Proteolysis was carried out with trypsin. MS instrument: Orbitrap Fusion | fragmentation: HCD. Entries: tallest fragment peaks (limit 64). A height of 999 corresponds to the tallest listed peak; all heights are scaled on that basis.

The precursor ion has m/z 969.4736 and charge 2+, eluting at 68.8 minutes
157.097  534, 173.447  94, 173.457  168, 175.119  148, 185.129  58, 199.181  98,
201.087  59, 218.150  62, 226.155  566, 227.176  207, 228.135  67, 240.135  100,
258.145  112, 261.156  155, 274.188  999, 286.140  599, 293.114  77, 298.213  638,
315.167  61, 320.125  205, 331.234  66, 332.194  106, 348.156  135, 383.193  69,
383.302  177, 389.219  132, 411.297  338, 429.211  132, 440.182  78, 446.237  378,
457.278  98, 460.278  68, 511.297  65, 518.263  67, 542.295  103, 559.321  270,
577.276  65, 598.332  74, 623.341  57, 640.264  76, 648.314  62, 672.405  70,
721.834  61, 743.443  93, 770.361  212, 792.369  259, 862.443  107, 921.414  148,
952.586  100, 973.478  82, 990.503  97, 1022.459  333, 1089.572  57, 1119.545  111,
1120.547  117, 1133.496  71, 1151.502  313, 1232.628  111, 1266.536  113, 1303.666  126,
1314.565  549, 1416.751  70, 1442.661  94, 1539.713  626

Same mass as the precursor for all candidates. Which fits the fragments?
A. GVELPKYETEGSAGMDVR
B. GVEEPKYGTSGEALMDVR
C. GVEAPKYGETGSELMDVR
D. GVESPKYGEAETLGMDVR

(A)

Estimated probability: 90%
Assigned peaks:
- 157.097: b2
- 175.119: y1
- 226.155: internal PK
- 258.145: a3
- 274.188: y2
- 286.140: b3
- 293.114: internal YE
- 389.219: y3
- 518.263: internal PKYE
- 577.276: y5
- 648.314: y6
- 721.834: y13(2+)
- 770.361: y14(2+)
- 792.369: y8
- 921.414: y9
- 1022.459: y10
- 1133.496: y11-H2O
- 1151.502: y11
- 1314.565: y12
- 1442.661: y13
- 1539.713: y14